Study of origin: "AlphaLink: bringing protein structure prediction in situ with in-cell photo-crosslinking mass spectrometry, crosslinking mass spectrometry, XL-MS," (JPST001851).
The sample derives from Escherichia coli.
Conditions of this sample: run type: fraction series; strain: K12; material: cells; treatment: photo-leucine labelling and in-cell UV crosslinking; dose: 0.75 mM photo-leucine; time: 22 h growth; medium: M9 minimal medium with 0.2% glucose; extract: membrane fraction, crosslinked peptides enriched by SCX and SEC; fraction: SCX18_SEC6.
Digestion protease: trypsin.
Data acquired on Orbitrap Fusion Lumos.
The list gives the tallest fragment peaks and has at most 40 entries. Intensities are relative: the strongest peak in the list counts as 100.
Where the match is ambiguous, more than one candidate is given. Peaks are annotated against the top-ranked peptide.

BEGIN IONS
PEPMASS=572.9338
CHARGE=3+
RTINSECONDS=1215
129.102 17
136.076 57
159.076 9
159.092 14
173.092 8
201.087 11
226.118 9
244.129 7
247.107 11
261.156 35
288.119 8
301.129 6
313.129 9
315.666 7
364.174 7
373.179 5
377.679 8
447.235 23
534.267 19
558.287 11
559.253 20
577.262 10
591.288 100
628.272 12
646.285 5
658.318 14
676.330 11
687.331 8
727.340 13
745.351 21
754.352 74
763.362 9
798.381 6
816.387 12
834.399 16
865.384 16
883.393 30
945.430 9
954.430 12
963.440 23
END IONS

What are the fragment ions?
y5+ (591.288), y6+ (754.352), imm(Y) (136.076), y2+ (261.156), y7+ (883.393), y3+ (447.235), b9+ (963.440), b7-H2O+ (745.351), b5-H2O+ (559.253), y4+ (534.267), y1-H2O+ (129.102), y7-H2O+ (865.384), b8+ (834.399), b6-H2O+ (658.318), imm(W) (159.092), b8-H2O+ (816.387), y8+ (954.430), internal AE (201.087), b6+ (676.330), b5+ (577.262), b7+ (763.362), internal SA (159.076), b9-H2O+ (945.430), internal SAE (288.119), y6++ (377.679), internal AE-CO (173.092), y2-NH3+ (244.129), internal WN (301.129), b7-H2O++ (373.179)

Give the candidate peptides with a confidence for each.
EFKGDVSAEYGSWNK 0.99

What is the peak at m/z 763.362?
m/z 763.362 corresponds to b7+, i.e. the first 7 residues (EFKGDVS), charge 1+.

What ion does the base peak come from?
m/z 591.288 = y5+; the last 5 residues (GSWNK), charge 1+.